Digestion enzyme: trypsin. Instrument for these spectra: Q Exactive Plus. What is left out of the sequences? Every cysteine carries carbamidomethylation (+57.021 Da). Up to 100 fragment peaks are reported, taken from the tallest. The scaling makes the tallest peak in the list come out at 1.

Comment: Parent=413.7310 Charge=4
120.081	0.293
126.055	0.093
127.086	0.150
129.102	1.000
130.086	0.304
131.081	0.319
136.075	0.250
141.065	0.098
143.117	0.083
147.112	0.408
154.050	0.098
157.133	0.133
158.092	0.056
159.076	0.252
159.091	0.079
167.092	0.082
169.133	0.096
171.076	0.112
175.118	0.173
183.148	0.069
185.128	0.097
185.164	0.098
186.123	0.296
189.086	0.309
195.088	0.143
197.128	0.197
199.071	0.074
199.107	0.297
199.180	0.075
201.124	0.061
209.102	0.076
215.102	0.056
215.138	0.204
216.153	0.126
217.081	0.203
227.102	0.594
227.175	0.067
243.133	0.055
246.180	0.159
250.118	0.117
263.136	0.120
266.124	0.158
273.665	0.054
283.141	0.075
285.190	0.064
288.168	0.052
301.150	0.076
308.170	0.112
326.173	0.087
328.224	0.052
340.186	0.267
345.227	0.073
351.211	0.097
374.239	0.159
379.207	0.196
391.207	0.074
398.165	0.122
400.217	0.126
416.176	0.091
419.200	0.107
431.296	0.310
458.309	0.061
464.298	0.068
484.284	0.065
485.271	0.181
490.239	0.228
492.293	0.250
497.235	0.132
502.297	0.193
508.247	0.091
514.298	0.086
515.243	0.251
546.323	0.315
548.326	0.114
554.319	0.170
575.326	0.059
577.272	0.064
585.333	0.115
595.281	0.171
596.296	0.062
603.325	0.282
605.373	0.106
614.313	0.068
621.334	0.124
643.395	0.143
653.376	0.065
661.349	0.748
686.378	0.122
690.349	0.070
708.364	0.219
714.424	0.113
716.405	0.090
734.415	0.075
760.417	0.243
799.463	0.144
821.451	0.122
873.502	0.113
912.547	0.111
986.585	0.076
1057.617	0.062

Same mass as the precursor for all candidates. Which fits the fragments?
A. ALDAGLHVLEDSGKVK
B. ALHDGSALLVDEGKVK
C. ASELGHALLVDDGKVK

C

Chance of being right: 0.99
Fragment ions: y1-H2O = 129.102 | y1-NH3 = 130.086 | a2 = 131.081 | b2-H2O = 141.065 | y1 = 147.112 | b2 = 159.076 | y4++ = 216.153 | y2 = 246.180 | internal GHA = 266.124 | y5++ = 273.665 | internal GKV = 285.190 | internal DGK = 301.150 | internal LGH = 308.170 | internal LGHA = 379.207 | internal DGKV = 400.217 | internal DDGK = 416.176 | y4 = 431.296 | y5 = 546.323 | b6-H2O = 577.272 | b6 = 595.281 | y6 = 661.349 | y7 = 760.417 | y8 = 873.502 | y9 = 986.585 | y10 = 1057.617